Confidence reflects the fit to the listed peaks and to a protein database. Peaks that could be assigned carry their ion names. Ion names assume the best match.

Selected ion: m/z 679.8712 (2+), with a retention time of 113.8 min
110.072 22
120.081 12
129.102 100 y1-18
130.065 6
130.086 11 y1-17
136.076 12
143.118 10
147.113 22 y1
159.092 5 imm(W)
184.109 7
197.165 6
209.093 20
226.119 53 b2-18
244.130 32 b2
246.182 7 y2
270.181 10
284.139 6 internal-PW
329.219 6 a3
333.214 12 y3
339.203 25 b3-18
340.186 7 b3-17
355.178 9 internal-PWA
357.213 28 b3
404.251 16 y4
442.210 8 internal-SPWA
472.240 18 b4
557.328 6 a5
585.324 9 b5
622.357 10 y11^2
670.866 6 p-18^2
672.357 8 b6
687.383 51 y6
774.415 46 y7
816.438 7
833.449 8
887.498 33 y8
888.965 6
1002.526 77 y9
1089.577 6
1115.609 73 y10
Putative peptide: DKLDLSPWASVK (confidence 0.99)
Mods: none | Calculated mass: 1357.7242 Da | Error: +2.7 ppm | From protein: Lactoperoxidase (LPO, P22079) | Residues: 700-711 | Taxon: Homo sapiens | Neutral mass: 1357.728 Da

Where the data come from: Organism: Homo sapiens. Sample conditions: material: stimulated saliva; extract: LysC and trypsin digest; method: nano-LC C18 reversed phase, Q Exactive HF, top12 DDA HCD. These are HCD spectra.